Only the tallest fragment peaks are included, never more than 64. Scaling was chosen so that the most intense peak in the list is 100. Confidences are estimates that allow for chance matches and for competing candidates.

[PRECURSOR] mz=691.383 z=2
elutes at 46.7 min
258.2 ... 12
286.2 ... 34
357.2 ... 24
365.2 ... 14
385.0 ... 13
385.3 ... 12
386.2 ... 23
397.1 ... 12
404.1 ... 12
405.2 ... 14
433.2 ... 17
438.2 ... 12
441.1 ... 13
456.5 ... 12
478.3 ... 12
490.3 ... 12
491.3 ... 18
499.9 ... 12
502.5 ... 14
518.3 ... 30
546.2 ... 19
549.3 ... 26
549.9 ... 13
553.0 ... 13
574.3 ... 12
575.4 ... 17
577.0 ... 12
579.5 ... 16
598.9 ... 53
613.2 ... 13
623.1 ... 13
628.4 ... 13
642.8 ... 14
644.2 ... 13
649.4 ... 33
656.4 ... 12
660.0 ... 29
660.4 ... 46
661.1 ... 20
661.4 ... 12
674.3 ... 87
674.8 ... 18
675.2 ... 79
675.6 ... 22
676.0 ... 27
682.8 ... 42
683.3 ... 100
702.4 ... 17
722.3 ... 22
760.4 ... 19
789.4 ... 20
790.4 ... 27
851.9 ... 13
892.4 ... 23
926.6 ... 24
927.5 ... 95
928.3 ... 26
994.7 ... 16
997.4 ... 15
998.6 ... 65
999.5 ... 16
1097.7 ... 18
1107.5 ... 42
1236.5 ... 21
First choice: SVVVAHETGLIEK (99%)
PTMs: none
Chemical formula: C61H104N16O20
Theoretical neutral mass: 1380.7613 Da
Bonds covered: 5 of 12
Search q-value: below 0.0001
Protein: mannose-1-phosphate guanylyltransferase (AB1Y20_022361, A0AB34JHQ4)
Position in protein: 145-157
Organism: Prymnesium parvum
Explained peaks:
683.3 parent-17^2+
660.4 y6
682.8 parent-18^2+
286.2 b3
357.2 a4
926.6 y8
722.3 b7
789.4 y7
575.4 b6-18
997.4 y9
385.3 b4
438.2 b5-18
258.2 a3 or y2-18

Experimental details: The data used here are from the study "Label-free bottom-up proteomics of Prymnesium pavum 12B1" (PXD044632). The analysed material came from Prymnesium parvum. Sample conditions: strain: 12B1; material: lyophilized cell pellet; extract: tryptic peptides (urea/SDS lysate). Proteins were proteolysed with trypsin. Instrument: Orbitrap Fusion; fragmentation: CID. Fragments were measured at unit resolution, so match them within 0.5 m/z.